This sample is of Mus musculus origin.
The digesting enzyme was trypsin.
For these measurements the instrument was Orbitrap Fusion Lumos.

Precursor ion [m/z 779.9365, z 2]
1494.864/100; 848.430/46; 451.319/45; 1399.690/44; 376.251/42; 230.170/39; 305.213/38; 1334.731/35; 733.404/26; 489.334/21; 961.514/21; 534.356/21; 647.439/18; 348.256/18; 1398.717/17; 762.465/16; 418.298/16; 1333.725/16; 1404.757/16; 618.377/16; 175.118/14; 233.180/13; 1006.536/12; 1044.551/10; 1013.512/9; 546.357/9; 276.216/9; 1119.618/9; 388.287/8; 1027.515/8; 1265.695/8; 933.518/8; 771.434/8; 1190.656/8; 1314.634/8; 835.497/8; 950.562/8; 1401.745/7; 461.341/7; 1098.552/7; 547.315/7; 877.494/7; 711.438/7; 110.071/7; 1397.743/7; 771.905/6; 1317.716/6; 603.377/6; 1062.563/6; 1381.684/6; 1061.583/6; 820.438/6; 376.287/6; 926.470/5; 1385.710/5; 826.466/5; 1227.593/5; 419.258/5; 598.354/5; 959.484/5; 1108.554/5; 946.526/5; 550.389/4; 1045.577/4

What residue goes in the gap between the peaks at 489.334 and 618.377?
The observed gap, 129.043, agrees with the residue mass of glutamate (E), 129.043.

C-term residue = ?
K (lysine).

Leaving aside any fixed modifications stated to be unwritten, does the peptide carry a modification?
Yes, this peptide carries a TMTpro tag on the N-terminus, oxidation on M7 and a TMTpro tag on K8.

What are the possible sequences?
{"[TMTpro]-AIEDDLM[Oxidation]K[TMTpro]": "very high, 99%"}

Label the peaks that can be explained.
| m/z | ion |
|---|---|
| 451.32 | y1 |
| 598.35 | y2 |
| 711.44 | y3 |
| 826.47 | y4 |
| 376.25 | b1 |
| 489.33 | b2 |
| 618.38 | b3 |
| 733.40 | b4 |
| 848.43 | b5 |
| 961.51 | b6 |
| 1108.55 | b7 |
| 534.36 | y2-CH4SO |
| 647.44 | y3-CH4SO |
| 762.47 | y4-CH4SO |
| 877.49 | y5-CH4SO |
| 1006.54 | y6-CH4SO |
| 1119.62 | y7-CH4SO |
| 1044.55 | b7-CH4SO |
| 348.26 | a1 |
| 461.34 | a2 |
| 820.44 | a5 |
| 933.52 | a6 |
| 305.21 | tag ion |

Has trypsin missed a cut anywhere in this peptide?
The peptide contains none.

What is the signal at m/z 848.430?
At m/z 848.430: b5, corresponding to the first 5 residues (AIEDD), charge 1+.

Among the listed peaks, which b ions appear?
b1, b2, b3, b4, b5, b6 and b7.